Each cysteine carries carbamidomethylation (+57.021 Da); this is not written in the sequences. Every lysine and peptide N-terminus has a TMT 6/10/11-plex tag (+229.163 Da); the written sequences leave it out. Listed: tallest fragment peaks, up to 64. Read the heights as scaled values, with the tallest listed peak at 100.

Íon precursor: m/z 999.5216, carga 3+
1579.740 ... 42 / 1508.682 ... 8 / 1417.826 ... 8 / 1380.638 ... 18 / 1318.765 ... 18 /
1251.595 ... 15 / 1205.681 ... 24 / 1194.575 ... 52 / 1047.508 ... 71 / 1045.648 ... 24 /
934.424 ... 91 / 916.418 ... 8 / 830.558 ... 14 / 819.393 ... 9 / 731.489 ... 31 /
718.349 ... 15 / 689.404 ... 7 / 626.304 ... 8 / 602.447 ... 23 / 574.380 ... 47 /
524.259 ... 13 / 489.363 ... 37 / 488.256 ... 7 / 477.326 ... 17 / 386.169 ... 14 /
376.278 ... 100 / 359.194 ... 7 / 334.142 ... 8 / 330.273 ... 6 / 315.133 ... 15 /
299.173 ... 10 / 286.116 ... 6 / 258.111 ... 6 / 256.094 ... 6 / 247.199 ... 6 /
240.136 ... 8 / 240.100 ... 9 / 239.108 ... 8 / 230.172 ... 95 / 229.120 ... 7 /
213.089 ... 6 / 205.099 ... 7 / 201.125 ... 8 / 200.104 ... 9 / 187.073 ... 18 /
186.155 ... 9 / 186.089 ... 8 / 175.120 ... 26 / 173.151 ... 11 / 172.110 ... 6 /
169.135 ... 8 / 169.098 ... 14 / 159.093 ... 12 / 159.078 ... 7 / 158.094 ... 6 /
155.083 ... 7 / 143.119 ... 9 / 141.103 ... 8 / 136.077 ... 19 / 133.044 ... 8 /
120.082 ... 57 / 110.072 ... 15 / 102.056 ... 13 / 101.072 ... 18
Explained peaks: imm Q at 101.072, imm E at 102.056, imm F at 120.082, imm C(cam) at 133.044, internal-GT at 159.078, internal-QA-CO at 172.110, internal-GE at 187.073, internal-QA at 200.104, internal-TV at 201.125, internal-FG at 205.099, internal-DL at 229.120, intact tag at 230.172, internal-EQ-H2O at 240.100, internal-EQ at 258.111, internal-QAV at 299.173, internal-GEQ at 315.133, internal-FGE at 334.142, y1 at 376.278, internal-GEQA at 386.169, b2 at 488.256, y2 at 489.363, y3 at 602.447, b4 at 718.349, y4 at 731.489, b5 at 819.393, y5 at 830.558, b6-H2O at 916.418, b6 at 934.424, y8 at 1045.648, b7 at 1047.508, b8 at 1194.575, y9 at 1205.681, b9 at 1251.595, y10 at 1318.765, b10 at 1380.638, y11 at 1417.826, b12 at 1579.740
Sequence: EETETDLFGEQAVLCGGTVELIK
Posterior probability: 99%
PTMs: only the fixed ones; Error: -1.2 ppm; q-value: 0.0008; Protein: Ketol-acid reductoisomerase (NADP(+)) (ilvC, Q0KCU2); Location: 185-207; Species: Cupriavidus necator; Neutral mass: 2995.543 Da; Order not fixed by the main ion series: E1-E2, T3-E4, Q11-A12, G16-T18

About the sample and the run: The biological source of the sample is Cupriavidus necator H16. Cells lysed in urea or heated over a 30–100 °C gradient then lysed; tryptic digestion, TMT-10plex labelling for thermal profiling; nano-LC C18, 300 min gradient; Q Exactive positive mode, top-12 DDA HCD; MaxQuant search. Recorded for this sample: strain: H16; material: cells. Digested with trypsin. Tandem mass spectra were obtained on Q Exactive. Fragment m/z values are singly charged equivalents where a charge could be assigned, and as recorded otherwise.